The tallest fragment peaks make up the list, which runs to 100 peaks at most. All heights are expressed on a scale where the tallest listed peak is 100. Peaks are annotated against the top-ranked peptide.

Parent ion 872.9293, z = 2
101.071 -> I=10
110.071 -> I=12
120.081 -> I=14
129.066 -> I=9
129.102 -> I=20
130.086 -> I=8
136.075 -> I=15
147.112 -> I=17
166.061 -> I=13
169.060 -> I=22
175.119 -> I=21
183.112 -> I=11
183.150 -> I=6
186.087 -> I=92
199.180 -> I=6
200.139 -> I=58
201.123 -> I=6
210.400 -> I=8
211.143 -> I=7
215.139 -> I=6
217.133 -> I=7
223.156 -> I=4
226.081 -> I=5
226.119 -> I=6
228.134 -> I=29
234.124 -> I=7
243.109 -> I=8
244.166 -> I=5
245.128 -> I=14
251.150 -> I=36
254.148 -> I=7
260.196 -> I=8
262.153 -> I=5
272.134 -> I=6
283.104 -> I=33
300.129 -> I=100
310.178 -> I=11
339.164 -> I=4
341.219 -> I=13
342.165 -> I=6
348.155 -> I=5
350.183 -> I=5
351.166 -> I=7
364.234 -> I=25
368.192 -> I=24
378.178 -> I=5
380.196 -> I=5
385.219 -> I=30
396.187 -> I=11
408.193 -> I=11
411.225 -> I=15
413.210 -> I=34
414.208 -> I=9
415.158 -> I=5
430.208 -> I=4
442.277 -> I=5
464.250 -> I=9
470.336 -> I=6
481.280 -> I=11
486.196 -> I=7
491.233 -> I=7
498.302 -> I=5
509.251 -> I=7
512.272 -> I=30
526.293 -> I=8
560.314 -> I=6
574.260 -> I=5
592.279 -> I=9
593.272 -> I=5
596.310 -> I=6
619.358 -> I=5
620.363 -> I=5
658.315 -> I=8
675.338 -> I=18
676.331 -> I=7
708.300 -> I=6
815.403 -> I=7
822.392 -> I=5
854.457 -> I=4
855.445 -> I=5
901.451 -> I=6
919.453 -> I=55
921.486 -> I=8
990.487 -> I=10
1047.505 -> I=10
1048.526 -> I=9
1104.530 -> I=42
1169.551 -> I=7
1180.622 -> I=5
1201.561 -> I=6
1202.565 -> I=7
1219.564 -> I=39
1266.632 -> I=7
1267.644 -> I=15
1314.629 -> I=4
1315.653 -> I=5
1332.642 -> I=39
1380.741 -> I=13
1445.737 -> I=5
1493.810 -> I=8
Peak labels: 101.071 is imm Q | 120.081 is imm F | 129.066 is internal-GA | 129.102 is y1-H2O | 130.086 is y1-NH3 | 136.075 is imm Y | 147.112 is y1 | 169.060 is b2-NH3 | 186.087 is b2 | 200.139 is internal-NI-CO | 217.133 is internal-PF-CO | 226.119 is internal-GAP | 228.134 is internal-NI | 243.109 is internal-QN | 245.128 is internal-PF | 272.134 is a3 | 283.104 is b3-NH3 | 300.129 is b3 | 310.178 is y2 | 341.219 is internal-NIL | 385.219 is a4 | 396.187 is b4-NH3 | 408.193 is internal-PFY | 411.225 is y3 | 413.210 is b4 | 498.302 is a5 | 512.272 is y4 | 526.293 is b5 | 658.315 is y5-NH3 | 675.338 is y5 | 822.392 is y6 | 901.451 is y7-H2O | 919.453 is y7 | 990.487 is y8 | 1047.505 is y9 | 1104.530 is y10 | 1201.561 is y11-H2O | 1202.565 is y11-H2O+i | 1219.564 is y11 | 1314.629 is y12-H2O | 1332.642 is y12 | 1445.737 is y13
Matches: {"GQNILDGGAPFYTTYK": "99%"}
Molecular formula: C80H117N19O25; Calculated mass: 1743.8468 Da; Intensity explained: 65%; Protein: Alpha-methylacyl-CoA racemase (Amacr, O09174); Protein positions: 208-223; Taxon: Mus musculus

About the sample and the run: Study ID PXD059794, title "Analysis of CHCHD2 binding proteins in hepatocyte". The sample analysed here came from Mus musculus. Experimental condition: material: primary hepatocytes; genotype: overexpression of human CHCHD2 (adenovirus); extract: co-immunoprecipitation eluate. Peptides were generated by digestion with trypsin. The peptides were measured on Q Exactive HF.